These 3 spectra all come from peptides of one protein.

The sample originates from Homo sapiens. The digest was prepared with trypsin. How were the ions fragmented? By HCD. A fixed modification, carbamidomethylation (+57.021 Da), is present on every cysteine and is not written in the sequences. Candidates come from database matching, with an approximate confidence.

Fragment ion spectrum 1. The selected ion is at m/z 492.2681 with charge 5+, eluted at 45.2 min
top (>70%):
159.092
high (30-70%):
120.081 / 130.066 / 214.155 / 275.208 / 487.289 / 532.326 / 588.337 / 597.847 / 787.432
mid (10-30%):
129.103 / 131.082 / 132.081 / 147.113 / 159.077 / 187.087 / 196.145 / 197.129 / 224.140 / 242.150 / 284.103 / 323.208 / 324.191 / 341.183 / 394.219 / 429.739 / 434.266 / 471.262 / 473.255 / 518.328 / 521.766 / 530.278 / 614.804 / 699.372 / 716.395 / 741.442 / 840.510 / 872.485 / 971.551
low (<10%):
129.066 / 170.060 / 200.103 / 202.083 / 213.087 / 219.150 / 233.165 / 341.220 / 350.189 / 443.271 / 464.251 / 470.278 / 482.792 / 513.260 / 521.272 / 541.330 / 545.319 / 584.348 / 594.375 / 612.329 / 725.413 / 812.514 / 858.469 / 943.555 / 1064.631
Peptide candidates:
  QIVFLQRPVMWNSAAQTPDKK [confident]
Annotated peaks: 147.113 -> y1; 275.208 -> y2; 487.289 -> y4; 588.337 -> y5; 716.395 -> y6; 787.432 -> y7; 394.219 -> y7++; 858.469 -> y8; 429.739 -> y8++; 473.255 -> y9++; 530.278 -> y10++; 242.150 -> b2; 341.220 -> b3; 443.271 -> b7++; 541.330 -> b9++; 129.103 -> y1-H2O; 699.372 -> y6-NH3; 350.189 -> y6-NH3++; 464.251 -> y9-H2O++; 521.272 -> y10-H2O++; 521.766 -> y10-NH3++; 614.804 -> y11-NH3++; 224.140 -> b2-H2O; 323.208 -> b3-H2O; 324.191 -> b3-NH3; 470.278 -> b4-H2O; 471.262 -> b4-NH3; 584.348 -> b5-NH3; 434.266 -> b7-H2O++; 482.792 -> b8-H2O++; 1064.631 -> b9-NH3; 532.326 -> b9-H2O++; 597.847 -> b10-H2O++; 214.155 -> a2; 131.082 -> internal SA-CO; 159.077 -> internal SA; 197.129 -> internal PV; 200.103 -> internal AQ; 202.083 -> internal NS; 213.087 -> internal PD; 341.183 -> internal PDK; 545.319 -> internal FLQR; 120.081 -> imm. F; 159.092 -> imm. W

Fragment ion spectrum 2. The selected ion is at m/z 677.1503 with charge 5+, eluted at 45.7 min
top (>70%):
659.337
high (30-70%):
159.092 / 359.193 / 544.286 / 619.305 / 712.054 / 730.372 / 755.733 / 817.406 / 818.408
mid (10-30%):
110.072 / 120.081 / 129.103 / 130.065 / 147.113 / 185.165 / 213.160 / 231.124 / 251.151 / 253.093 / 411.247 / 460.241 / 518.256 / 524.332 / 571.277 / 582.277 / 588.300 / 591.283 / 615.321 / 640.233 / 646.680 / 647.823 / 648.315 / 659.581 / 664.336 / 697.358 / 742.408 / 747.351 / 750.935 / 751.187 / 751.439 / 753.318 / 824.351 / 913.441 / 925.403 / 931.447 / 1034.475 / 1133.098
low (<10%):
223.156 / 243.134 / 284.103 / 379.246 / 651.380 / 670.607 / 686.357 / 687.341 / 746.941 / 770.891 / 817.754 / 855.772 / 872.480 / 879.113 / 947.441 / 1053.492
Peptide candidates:
  HDSEGNLATKQIVFLQRPVMWNSAAQTPDK [confident]
Annotated peaks: 147.113 -> y1; 359.193 -> y3; 460.241 -> y4; 588.300 -> y5; 659.337 -> y6; 730.372 -> y7; 817.406 -> y8; 931.447 -> y9; 253.093 -> b2; 640.233 -> b6; 753.318 -> b7; 824.351 -> b8; 925.403 -> b9; 1053.492 -> b10; 591.283 -> b11++; 647.823 -> b12++; 697.358 -> b13++; 770.891 -> b14++; 646.680 -> b17+++; 712.054 -> b19+++; 1133.098 -> b20++; 755.733 -> b20+++; 817.754 -> b21+++; 855.772 -> b22+++; 129.103 -> y1-H2O; 571.277 -> y5-NH3; 913.441 -> y9-H2O; 582.277 -> b11-H2O++; 185.165 -> internal IV-CO; 213.160 -> internal IV; 110.072 -> imm. H; 120.081 -> imm. F; 159.092 -> imm. W

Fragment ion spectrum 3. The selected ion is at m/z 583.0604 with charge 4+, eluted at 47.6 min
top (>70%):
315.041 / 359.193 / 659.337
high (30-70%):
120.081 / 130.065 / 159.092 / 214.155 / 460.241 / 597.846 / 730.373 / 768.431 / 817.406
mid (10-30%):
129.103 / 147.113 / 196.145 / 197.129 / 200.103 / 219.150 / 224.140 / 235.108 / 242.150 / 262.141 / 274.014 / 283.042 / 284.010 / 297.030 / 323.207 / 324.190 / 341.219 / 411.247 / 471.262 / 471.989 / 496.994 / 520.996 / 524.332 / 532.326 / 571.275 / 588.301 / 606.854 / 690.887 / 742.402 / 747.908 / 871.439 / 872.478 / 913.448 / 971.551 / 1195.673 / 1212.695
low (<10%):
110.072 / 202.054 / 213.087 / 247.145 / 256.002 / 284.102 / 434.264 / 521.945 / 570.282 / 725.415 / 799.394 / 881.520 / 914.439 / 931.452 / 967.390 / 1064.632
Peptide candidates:
  QIVFLQRPVMWNSAAQTPDK [confident]
Annotated peaks: 147.113 -> y1; 262.141 -> y2; 359.193 -> y3; 460.241 -> y4; 588.301 -> y5; 659.337 -> y6; 730.373 -> y7; 817.406 -> y8; 931.452 -> y9; 242.150 -> b2; 341.219 -> b3; 1212.695 -> b10; 606.854 -> b10++; 129.103 -> y1-H2O; 571.275 -> y5-NH3; 799.394 -> y8-H2O; 224.140 -> b2-H2O; 323.207 -> b3-H2O; 324.190 -> b3-NH3; 471.262 -> b4-NH3; 434.264 -> b7-H2O++; 1064.632 -> b9-NH3; 532.326 -> b9-H2O++; 1195.673 -> b10-NH3; 597.846 -> b10-H2O++; 690.887 -> b11-H2O++; 747.908 -> b12-H2O++; 214.155 -> a2; 197.129 -> internal PV; 200.103 -> internal AQ; 213.087 -> internal PD; 219.150 -> internal VF-CO; 247.145 -> internal VF; 120.081 -> imm. F; 159.092 -> imm. W

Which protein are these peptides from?
Raftlin-2 (RFTN2, Q52LD8).

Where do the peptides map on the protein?
HDSEGNLATKQIVFLQRPVMWNSAAQTPDK (383-412), QIVFLQRPVMWNSAAQTPDK (393-412), QIVFLQRPVMWNSAAQTPDKK (393-413).

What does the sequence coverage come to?
6% of the sequence (31 out of 501 residues).